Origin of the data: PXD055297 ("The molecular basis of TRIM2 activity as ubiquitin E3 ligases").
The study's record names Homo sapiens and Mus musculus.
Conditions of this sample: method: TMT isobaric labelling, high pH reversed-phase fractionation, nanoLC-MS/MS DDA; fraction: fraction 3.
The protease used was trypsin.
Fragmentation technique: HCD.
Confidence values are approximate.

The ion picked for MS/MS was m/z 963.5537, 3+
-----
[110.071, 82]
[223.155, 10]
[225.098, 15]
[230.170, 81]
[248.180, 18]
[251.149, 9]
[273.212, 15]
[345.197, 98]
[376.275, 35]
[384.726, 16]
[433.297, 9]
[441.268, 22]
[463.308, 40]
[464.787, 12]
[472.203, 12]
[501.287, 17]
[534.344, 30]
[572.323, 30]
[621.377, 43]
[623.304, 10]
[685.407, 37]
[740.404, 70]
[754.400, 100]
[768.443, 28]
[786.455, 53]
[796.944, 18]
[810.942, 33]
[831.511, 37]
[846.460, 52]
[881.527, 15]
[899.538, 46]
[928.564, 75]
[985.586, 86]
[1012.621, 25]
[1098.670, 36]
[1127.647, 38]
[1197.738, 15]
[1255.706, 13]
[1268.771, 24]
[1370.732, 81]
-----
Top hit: [TMT6plex]-N[Deamidated]GVALTILDQDHIAVLGPPLSASK[TMT6plex]
Posterior probability: 99%
Mods: a TMT 6/10/11-plex tag on the N-terminus, deamidation on N1 and a TMT 6/10/11-plex tag on K24; Formula: C124[13C]8H220N30[15N]2O39; Mass error: -1.1 ppm; Cleavages seen: 21 of 23; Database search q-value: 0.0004; Protein: Nucleolar protein 11 (Nol11, Q8BJW5); Protein positions: 261-284; Taxon: Mus musculus; Precursor neutral mass: 2887.639 Da
Annotated peaks: 110.071 [imm(H)] | 223.155 [y2-18^2] | 230.170 [intact tag] | 251.149 [int. HI] | 345.197 [b1] | 376.275 [y1] | 463.308 [y2] | 464.787 [y7^2] | 472.203 [int. LDQD] | 501.287 [b3] | 534.344 [y3] | 572.323 [b4] | 621.377 [y4] | 685.407 [b5] | 754.400 [b12^2] | 768.443 [b6-18] | 786.455 [b6] | 810.942 [b13^2] | 831.511 [y6] | 846.460 [b14^2] | 881.527 [b7-18] | 899.538 [b7] | 928.564 [y7] | 985.586 [y8] | 1012.621 [b8] | 1098.670 [y9] | 1127.647 [b9] | 1197.738 [y10] | 1255.706 [b10] | 1268.771 [y11] | 1370.732 [b11]